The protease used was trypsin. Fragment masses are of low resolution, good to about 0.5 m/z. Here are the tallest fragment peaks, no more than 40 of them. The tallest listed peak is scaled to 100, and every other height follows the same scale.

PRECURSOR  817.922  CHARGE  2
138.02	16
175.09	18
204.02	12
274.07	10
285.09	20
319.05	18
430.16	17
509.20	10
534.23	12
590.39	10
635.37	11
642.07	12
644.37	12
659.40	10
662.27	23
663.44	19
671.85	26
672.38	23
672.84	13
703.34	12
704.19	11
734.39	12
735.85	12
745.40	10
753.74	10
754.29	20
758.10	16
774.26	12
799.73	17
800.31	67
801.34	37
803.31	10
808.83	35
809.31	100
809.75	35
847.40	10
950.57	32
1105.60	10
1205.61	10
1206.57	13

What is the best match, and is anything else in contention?
EYHTEKLVTSKGDK, probability 0.99

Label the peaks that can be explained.
y3 = 319.05, b3 = 430.16, y5 = 534.23, y6 = 635.37, b5-H2O = 642.07, y12++ = 671.85, y7 = 734.39, y13++ = 753.74, parent-H2O++ = 809.31, y8 = 847.40, y11 = 1205.61